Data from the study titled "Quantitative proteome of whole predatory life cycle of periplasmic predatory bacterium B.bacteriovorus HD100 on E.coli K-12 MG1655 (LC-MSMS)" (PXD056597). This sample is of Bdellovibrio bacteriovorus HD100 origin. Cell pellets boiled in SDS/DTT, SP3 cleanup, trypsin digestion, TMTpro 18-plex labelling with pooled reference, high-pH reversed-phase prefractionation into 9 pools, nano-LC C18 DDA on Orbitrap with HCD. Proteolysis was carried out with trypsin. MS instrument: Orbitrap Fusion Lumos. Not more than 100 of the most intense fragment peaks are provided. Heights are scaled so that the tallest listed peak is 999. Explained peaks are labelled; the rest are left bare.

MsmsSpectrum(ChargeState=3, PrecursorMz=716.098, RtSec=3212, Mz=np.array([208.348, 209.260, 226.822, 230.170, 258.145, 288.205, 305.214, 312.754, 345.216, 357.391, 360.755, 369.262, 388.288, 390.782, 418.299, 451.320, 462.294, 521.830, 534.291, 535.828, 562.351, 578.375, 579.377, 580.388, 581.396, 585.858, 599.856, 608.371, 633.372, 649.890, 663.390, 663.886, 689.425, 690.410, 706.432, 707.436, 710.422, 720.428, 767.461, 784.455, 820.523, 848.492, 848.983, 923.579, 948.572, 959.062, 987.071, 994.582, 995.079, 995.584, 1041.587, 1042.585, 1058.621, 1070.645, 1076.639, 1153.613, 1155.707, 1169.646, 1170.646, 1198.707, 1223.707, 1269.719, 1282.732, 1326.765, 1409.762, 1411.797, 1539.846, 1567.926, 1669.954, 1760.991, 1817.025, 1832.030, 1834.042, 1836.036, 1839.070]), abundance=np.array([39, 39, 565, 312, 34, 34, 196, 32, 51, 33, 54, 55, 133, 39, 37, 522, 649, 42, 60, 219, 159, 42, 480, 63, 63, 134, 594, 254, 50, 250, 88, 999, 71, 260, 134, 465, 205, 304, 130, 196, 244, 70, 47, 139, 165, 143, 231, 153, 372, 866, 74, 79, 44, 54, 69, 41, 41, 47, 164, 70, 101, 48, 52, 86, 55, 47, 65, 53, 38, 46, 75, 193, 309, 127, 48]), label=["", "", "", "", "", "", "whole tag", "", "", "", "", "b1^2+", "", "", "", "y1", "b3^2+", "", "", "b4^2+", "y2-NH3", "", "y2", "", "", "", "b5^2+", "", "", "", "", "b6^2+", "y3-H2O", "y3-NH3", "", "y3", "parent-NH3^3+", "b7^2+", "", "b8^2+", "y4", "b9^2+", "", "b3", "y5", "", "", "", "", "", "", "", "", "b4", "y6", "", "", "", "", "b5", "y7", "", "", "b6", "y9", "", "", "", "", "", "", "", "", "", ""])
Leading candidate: (tmtpro)-K(tmtpro)ADFQQIQQK(tmtpro)
Certainty: confident, 99%
Chemical formula: C78[13C]21H163N19[15N]6O26; Source protein: Adventurous gliding motility protein U (Bd2374, Q6MKL4); Protein positions: 540-549; Organism: Bdellovibrio bacteriovorus; Residues the ladder does not order: A2-D3